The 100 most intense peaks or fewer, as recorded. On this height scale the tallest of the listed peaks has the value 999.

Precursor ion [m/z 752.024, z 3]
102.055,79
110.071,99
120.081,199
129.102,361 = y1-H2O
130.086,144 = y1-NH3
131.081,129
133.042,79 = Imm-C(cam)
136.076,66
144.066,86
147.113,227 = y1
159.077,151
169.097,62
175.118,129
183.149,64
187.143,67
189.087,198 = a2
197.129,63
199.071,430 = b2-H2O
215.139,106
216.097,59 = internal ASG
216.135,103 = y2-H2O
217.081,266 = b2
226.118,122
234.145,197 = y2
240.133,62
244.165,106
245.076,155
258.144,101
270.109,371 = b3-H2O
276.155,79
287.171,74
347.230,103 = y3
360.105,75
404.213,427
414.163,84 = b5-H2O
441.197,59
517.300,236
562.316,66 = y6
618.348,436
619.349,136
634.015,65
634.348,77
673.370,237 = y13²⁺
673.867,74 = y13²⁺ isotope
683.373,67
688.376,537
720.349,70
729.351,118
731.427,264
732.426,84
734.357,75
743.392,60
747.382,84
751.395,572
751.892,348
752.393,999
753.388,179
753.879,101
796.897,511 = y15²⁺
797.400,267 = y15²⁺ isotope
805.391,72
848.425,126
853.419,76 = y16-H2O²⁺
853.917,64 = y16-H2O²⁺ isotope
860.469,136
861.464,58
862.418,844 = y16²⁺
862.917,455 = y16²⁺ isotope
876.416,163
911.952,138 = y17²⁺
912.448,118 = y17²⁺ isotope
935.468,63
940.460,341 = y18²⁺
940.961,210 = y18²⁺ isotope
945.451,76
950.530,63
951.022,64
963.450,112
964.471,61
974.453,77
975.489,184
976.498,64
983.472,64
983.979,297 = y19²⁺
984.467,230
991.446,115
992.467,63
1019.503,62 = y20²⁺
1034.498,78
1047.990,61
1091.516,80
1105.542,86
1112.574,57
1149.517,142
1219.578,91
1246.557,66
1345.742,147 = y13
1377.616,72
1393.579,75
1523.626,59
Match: DTASGVMSC[Carbamidomethyl]PQMRSLASGALSK - 99%
Matched intensity: 40%; Cleavages seen: 11 of 21

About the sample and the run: Recorded for this sample: run type: standard. The spectra were recorded with HCD fragmentation. The sample consists of synthetic peptides.